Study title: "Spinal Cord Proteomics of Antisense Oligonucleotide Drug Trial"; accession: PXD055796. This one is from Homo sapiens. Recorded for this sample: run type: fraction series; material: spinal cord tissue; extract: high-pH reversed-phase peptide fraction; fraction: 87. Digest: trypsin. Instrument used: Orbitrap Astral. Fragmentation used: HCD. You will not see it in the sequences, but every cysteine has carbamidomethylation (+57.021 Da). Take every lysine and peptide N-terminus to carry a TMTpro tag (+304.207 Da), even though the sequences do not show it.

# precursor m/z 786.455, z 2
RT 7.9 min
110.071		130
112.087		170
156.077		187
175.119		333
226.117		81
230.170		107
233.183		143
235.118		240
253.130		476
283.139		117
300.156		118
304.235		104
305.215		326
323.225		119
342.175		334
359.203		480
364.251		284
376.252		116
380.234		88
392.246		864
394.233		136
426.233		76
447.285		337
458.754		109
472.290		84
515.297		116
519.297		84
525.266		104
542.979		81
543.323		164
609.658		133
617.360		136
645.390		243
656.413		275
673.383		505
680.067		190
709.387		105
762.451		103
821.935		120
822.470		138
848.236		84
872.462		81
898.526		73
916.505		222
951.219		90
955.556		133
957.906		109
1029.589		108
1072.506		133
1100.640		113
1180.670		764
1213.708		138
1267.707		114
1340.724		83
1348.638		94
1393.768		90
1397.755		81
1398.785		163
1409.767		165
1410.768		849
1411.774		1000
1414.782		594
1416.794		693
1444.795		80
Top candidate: SPQGLELALPSR
Confidence: 0.99
Modifications: only the fixed ones
Formula: C63[13C]7H119N17[15N]2O21
Calculated mass: 1570.9003 Da
Intensity explained: 38%
Cleavages seen: 8 of 11
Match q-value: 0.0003
From protein: Ankyrin-2 (ANK2, Q01484)
Organism: Homo sapiens
Assignments:
mz,ion
392.246,b1
1180.670,y11
359.203,y3
342.175,y3-NH3
175.119,y1
305.215,cleaved tag
364.251,a1
656.413,y6
916.505,b6
112.087,Imm-R-NH3
543.323,y5
1213.708,b9
617.360,b3
955.556,y9
300.156,internal-GLE
283.139,internal-PQG
1100.640,b8
1029.589,b7
525.266,internal-PQGLE
472.290,y4
898.526,y8